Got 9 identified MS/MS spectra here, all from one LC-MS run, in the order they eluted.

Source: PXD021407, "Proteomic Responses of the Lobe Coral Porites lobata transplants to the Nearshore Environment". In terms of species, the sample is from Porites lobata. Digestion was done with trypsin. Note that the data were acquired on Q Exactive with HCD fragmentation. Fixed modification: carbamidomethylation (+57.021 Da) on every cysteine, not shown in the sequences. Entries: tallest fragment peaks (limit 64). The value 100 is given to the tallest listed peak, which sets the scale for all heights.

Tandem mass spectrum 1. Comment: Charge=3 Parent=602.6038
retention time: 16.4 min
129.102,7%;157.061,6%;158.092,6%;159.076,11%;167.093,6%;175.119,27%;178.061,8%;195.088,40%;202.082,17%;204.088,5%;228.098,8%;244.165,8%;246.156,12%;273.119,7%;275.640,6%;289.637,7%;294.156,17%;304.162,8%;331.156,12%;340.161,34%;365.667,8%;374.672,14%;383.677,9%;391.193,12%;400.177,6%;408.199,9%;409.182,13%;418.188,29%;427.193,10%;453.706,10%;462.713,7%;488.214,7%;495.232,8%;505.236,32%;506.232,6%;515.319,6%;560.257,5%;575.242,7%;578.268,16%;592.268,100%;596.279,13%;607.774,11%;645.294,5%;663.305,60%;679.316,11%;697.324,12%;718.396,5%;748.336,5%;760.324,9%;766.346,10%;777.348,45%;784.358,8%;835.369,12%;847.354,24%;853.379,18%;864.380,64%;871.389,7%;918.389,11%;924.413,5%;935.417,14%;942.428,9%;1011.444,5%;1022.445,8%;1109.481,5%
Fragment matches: 175.12 is y1+, 304.16 is y2+, 391.19 is y3+, 505.24 is y4+, 592.27 is y5+, 663.31 is y6+, 777.35 is y7+, 864.38 is y8+, 935.42 is y9+, 1022.45 is y10+, 1109.48 is y11+, 195.09 is b2+, 294.16 is b3+, 408.20 is b4+, 495.23 is b5+, 596.28 is b6+, 697.32 is b7+, 784.36 is b8+, 871.39 is b9+, 942.43 is b10+, 607.77 is b13++, 158.09 is y1-NH3+, 488.21 is y4-NH3+, 575.24 is y5-NH3+, 645.29 is y6-H2O+, 760.32 is y7-NH3+, 847.35 is y8-NH3+, 918.39 is y9-NH3+, 578.27 is b6-H2O+, 289.64 is b6-H2O++, 679.32 is b7-H2O+, 340.16 is b7-H2O++, 766.35 is b8-H2O+, 383.68 is b8-H2O++, 853.38 is b9-H2O+, 427.19 is b9-H2O++, 924.41 is b10-H2O+, 462.71 is b10-H2O++, 1011.44 is b11-H2O+, 506.23 is b11-H2O++, 167.09 is a2+, 159.08 is SA internal, 202.08 is NS internal, 273.12 is ASN internal
Likeliest peptide: GHVNSTTSSASNASNSER [confident, 99%]
Calculated mass: 1804.7936 Da
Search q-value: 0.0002
Measured neutral mass: 1804.790 Da

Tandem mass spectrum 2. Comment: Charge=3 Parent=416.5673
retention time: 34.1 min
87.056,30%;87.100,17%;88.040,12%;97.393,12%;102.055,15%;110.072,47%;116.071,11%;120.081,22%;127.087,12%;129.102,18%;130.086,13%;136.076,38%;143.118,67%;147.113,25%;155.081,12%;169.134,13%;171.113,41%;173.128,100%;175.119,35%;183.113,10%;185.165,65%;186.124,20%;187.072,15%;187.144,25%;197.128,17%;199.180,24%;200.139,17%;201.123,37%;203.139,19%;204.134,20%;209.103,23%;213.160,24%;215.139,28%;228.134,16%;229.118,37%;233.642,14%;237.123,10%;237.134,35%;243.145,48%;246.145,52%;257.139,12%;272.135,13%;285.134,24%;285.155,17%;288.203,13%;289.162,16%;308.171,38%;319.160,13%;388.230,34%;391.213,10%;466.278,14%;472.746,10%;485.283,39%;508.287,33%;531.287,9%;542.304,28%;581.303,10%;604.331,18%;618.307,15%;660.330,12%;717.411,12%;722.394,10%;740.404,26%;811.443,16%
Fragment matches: 175.12 is y1+, 289.16 is y2+, 388.23 is y3+, 485.28 is y4+, 243.15 is y4++, 542.30 is y5+, 740.40 is y7+, 811.44 is y8+, 201.12 is b2+, 508.29 is b5+, 272.14 is y2-NH3+, 722.39 is y7-H2O+, 183.11 is b2-H2O+, 173.13 is a2+, 308.17 is VHA internal, 87.06 is imm. N, 110.07 is imm. H
Likeliest peptide: SLVHAPTGPVNR [confident, 99%]
Calculated mass: 1246.6782 Da
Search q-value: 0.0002
Measured neutral mass: 1246.680 Da

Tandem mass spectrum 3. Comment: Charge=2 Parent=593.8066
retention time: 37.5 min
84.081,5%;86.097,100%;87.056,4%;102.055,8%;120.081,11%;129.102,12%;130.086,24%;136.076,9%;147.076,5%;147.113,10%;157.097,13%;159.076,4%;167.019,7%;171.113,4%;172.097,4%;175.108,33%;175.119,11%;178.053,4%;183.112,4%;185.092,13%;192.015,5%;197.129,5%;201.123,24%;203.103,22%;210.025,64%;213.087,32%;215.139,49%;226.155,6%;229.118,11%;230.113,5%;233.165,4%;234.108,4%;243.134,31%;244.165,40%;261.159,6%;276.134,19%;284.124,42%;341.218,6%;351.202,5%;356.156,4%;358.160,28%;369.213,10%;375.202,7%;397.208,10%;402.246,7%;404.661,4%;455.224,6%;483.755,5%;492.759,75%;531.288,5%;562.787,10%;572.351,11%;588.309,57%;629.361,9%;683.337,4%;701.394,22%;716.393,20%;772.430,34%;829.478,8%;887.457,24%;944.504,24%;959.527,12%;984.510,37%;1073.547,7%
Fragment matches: 175.12 is y1+, 402.25 is y3+, 531.29 is y4+, 588.31 is y5+, 701.39 is y6+, 351.20 is y6++, 772.43 is y7+, 887.46 is y8+, 984.51 is y9+, 492.76 is y9++, 203.10 is b2+, 483.76 is y9-H2O++, 185.09 is b2-H2O+, 175.11 is a2+, 171.11 is LG internal, 201.12 is EV-CO internal, 213.09 is PD internal, 229.12 is EV internal, 284.12 is PDA internal, 397.21 is PDAL internal, 86.10 is imm. L/I, 102.06 is imm. E
Likeliest peptide: TTPDALGEVQR [confident, 99%]
Calculated mass: 1185.5990 Da
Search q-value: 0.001
Measured neutral mass: 1185.599 Da

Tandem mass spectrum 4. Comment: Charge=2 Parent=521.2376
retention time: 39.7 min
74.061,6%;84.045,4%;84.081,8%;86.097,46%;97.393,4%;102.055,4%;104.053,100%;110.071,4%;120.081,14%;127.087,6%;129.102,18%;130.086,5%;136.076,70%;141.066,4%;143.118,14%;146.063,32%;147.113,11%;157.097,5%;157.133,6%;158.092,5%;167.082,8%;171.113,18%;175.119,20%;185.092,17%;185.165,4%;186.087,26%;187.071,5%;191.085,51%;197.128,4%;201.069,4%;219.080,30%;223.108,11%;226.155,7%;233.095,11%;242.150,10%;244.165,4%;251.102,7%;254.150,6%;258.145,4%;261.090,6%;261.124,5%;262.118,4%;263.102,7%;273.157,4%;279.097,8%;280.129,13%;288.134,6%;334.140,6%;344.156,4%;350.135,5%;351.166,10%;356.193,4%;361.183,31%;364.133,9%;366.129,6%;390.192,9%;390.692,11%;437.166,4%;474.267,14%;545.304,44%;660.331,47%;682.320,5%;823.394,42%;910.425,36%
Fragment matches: 175.12 is y1+, 361.18 is y3+, 474.27 is y4+, 545.30 is y5+, 273.16 is y5++, 660.33 is y6+, 823.39 is y7+, 910.43 is y8+, 219.08 is b2+, 158.09 is y1-NH3+, 344.16 is y3-NH3+, 201.07 is b2-H2O+, 364.13 is b3-H2O+, 191.09 is a2+, 143.12 is LG-CO internal, 171.11 is LG internal, 187.07 is DA internal, 223.11 is SY-CO internal, 242.15 is ALG internal, 251.10 is SY internal, 279.10 is YD internal, 350.14 is YDA internal, 366.13 is SYD internal, 437.17 is SYDA internal, 84.05 is imm. E-H2O, 86.10 is imm. L/I, 102.06 is imm. E, 104.05 is imm. M, 136.08 is imm. Y
Likeliest peptide: MSYDALGER [confident, 99%]
Calculated mass: 1040.4597 Da
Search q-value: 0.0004
Measured neutral mass: 1040.461 Da

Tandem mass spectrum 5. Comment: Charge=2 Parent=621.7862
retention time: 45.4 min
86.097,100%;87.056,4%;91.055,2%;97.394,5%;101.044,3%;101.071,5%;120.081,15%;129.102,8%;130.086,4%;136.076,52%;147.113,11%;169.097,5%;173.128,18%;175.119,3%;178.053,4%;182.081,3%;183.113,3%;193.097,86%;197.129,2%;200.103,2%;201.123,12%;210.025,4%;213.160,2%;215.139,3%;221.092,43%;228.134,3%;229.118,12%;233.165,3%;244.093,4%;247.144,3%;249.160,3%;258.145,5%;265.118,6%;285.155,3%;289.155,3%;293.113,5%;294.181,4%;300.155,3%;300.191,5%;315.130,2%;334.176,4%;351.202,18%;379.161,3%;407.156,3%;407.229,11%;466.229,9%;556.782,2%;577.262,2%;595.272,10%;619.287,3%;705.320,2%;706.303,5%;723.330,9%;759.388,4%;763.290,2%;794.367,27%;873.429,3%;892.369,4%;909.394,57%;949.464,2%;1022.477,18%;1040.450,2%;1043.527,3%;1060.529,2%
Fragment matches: 147.11 is y1+, 294.18 is y2+, 351.20 is y3+, 466.23 is y4+, 595.27 is y5+, 723.33 is y6+, 794.37 is y7+, 909.39 is y8+, 1022.48 is y9+, 221.09 is b2+, 334.18 is b3+, 892.37 is b8+, 129.10 is y1-H2O+, 130.09 is y1-NH3+, 577.26 is y5-H2O+, 705.32 is y6-H2O+, 706.30 is y6-NH3+, 193.10 is a2+, 200.10 is AQ internal, 201.12 is ID-CO internal, 229.12 is ID internal, 300.16 is IDA internal, 315.13 is DAQ internal, 86.10 is imm. L/I, 101.07 is imm. Q, 120.08 is imm. F, 136.08 is imm. Y
Likeliest peptide: GYIDAQEDGFK [confident, 99%]
Calculated mass: 1241.5564 Da
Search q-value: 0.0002
Measured neutral mass: 1241.558 Da

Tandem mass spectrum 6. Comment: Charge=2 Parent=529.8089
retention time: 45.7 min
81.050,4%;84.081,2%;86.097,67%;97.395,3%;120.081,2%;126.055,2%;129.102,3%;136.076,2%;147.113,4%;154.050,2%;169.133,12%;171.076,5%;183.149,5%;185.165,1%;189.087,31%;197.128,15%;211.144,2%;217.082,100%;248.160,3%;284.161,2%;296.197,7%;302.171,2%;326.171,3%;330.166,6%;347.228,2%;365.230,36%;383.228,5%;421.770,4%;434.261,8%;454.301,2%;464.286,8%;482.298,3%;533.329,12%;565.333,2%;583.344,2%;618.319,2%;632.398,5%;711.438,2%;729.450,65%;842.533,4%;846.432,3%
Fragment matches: 147.11 is y1+, 248.16 is y2+, 347.23 is y3+, 434.26 is y4+, 533.33 is y5+, 632.40 is y6+, 729.45 is y7+, 365.23 is y7++, 842.53 is y8+, 421.77 is y8++, 217.08 is b2+, 330.17 is b3+, 129.10 is y1-H2O+, 711.44 is y7-H2O+, 189.09 is a2+, 302.17 is a3+, 169.13 is PV-CO internal, 183.15 is IP-CO internal, 197.13 is PV internal, 211.14 is IP internal, 296.20 is PVV internal, 383.23 is PVVS internal, 482.30 is PVVSV internal, 583.34 is PVVSVT internal, 84.08 is imm. K-NH3, 86.10 is imm. L/I
Likeliest peptide: SEIPVVSVTK [confident, 99%]
Calculated mass: 1057.6019 Da
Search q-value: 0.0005
Measured neutral mass: 1057.603 Da

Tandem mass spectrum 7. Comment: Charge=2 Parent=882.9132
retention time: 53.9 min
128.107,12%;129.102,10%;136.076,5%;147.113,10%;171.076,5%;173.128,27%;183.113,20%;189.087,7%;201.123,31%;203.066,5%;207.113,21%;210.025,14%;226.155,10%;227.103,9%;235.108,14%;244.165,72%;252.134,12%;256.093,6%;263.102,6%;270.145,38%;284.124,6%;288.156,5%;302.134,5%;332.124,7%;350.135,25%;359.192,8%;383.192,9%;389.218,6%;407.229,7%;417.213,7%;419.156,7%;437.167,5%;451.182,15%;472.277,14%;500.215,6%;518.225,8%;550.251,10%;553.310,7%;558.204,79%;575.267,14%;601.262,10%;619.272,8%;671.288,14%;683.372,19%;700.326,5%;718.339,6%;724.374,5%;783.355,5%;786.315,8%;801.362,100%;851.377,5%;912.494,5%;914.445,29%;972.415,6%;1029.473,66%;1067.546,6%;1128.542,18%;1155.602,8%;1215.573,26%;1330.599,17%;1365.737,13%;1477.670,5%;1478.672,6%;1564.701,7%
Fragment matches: 147.11 is y1+, 244.17 is y2+, 359.19 is y3+, 575.27 is y5+, 801.36 is y7+, 914.45 is y8+, 1029.47 is y9+, 1128.54 is y10+, 1215.57 is y11+, 1330.60 is y12+, 1477.67 is y13+, 1564.70 is y14+, 201.12 is b2+, 288.16 is b3+, 550.25 is b5+, 851.38 is b8+, 129.10 is y1-H2O+, 226.16 is y2-H2O+, 783.36 is y7-H2O+, 183.11 is b2-H2O+, 270.15 is b3-H2O+, 417.21 is b4-H2O+, 619.27 is b6-H2O+, 718.34 is b7-H2O+, 173.13 is a2+, 171.08 is TS-H2O internal, 189.09 is TS internal, 203.07 is DS internal, 207.11 is SF-CO internal, 227.10 is PE internal, 235.11 is SF internal, 263.10 is FD internal, 284.12 is DSV-H2O internal, 302.13 is DSV internal, 332.12 is SFD-H2O internal, 350.14 is SFD internal, 437.17 is SFDS internal, 451.18 is TSFD internal, 558.20 is PESED internal, 1478.67 is y13+ isotope
Likeliest peptide: VTSFDSVDLPESEDPK [confident, 99%]
Calculated mass: 1763.8101 Da
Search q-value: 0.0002
Measured neutral mass: 1763.812 Da

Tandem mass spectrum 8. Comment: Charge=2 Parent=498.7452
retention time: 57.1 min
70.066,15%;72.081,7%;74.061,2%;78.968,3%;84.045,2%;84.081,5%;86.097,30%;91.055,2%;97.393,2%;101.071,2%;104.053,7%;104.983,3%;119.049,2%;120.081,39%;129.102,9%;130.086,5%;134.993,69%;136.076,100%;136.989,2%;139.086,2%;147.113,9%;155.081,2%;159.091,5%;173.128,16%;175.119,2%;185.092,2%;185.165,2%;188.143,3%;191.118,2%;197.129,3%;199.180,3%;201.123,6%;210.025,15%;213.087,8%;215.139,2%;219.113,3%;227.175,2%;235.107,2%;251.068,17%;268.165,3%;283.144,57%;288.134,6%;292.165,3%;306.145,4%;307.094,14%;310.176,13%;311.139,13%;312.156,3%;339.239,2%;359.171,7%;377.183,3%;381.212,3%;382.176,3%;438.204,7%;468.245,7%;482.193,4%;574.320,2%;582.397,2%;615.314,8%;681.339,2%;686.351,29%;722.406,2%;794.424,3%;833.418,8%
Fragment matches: 147.11 is y1+, 310.18 is y2+, 381.21 is y3+, 468.25 is y4+, 615.31 is y5+, 686.35 is y6+, 833.42 is y7+, 311.14 is b2+, 382.18 is b3+, 129.10 is y1-H2O+, 130.09 is y1-NH3+, 292.17 is y2-H2O+, 283.14 is a2+, 191.12 is FA-CO internal, 219.11 is FA internal, 235.11 is FS internal, 288.13 is AFS-H2O internal, 306.15 is AFS internal, 377.18 is AFSA internal, 84.08 is imm. K-NH3, 120.08 is imm. F, 136.08 is imm. Y
Likeliest peptide: YFAFSAYK [confident, 99%]
Calculated mass: 995.4753 Da
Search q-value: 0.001
Measured neutral mass: 995.476 Da

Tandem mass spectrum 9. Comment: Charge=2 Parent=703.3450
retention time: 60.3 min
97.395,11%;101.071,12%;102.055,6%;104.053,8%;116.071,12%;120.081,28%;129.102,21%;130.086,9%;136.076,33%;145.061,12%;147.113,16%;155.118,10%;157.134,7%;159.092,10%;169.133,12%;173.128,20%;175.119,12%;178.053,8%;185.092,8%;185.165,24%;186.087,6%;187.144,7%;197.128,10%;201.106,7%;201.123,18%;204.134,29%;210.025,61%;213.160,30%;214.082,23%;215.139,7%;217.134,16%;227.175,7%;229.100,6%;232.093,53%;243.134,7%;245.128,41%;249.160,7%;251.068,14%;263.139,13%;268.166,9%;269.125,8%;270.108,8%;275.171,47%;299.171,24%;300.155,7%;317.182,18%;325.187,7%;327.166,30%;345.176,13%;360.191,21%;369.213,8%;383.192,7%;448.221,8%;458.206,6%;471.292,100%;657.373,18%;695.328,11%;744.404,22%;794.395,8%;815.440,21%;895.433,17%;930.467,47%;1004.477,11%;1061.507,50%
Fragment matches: 147.11 is y1+, 204.13 is y2+, 275.17 is y3+, 471.29 is y5+, 657.37 is y6+, 744.40 is y7+, 815.44 is y8+, 930.47 is y9+, 1061.51 is y10+, 145.06 is b2+, 232.09 is b3+, 345.18 is b4+, 129.10 is y1-H2O+, 130.09 is y1-NH3+, 214.08 is b3-H2O+, 327.17 is b4-H2O+, 458.21 is b5-H2O+, 317.18 is a4+, 169.13 is PV-CO internal, 173.13 is SI-CO internal, 197.13 is PV internal, 201.12 is SI internal, 268.17 is PVA internal, 325.19 is PVAG internal, 104.05 is imm. M, 159.09 is imm. W
Likeliest peptide: SGSIMDASWPVAGK [confident, 99%]
Calculated mass: 1404.6708 Da
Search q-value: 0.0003
Measured neutral mass: 1404.675 Da